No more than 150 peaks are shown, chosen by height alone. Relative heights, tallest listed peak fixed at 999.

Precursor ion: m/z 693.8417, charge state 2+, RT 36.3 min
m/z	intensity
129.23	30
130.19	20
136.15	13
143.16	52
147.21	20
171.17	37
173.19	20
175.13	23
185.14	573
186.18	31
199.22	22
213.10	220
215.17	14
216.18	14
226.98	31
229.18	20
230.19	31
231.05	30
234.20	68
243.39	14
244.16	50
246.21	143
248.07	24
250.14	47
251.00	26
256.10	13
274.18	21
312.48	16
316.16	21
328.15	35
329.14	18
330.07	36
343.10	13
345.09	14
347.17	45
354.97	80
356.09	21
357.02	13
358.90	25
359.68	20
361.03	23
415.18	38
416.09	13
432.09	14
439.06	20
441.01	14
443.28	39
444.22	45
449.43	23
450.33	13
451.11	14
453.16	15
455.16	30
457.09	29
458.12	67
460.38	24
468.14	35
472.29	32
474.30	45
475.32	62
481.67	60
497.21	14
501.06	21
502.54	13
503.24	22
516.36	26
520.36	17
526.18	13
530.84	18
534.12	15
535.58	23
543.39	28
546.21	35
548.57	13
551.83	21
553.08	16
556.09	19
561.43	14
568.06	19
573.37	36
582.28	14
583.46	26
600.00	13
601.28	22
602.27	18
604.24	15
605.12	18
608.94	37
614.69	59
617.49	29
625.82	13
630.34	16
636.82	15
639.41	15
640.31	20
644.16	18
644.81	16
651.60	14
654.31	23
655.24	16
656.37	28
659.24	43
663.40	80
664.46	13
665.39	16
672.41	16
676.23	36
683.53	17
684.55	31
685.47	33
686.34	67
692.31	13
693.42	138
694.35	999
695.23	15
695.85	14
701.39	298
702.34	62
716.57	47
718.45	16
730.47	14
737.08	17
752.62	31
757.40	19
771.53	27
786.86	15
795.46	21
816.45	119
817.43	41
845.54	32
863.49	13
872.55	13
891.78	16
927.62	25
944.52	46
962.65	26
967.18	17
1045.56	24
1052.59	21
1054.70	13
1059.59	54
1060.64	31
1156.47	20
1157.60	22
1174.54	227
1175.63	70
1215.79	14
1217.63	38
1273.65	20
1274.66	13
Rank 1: LVDDQDPEQLSK
Match probability: 0.99
Runners-up: none in contention
PTMs: none
Molecular formula: C58H95N15O24
Monoisotopic mass: 1385.6674 Da
Mass error: +1.0 ppm
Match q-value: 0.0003
Residues whose order the peaks leave open: P7-E8
Explained peaks: y1 (147.21) | y2 (234.20) | y3 (347.17) | y4 (475.32) | y6 (701.39) | y7 (816.45) | y8 (944.52) | y9 (1059.59) | y10 (1174.54) | y11 (1273.65) | b2 (213.10) | b3 (328.15) | b4 (443.28) | b6 (686.34) | y2-H2O (216.18) | a2 (185.14) | y6 13C (702.34) | y7 13C (817.43) | y9 13C (1060.64) | y10 13C (1175.63) | y11 13C (1274.66)

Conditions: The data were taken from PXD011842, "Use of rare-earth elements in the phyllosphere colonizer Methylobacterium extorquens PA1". The sample analysed here came from Methylorubrum extorquens PA1. The sample: strain: PA1; material: bacterial cells. The proteins were cleaved with trypsin. Mass spectrometer Orbitrap Fusion, fragmentation HCD. Expect fragment mass errors of up to 0.5 m/z.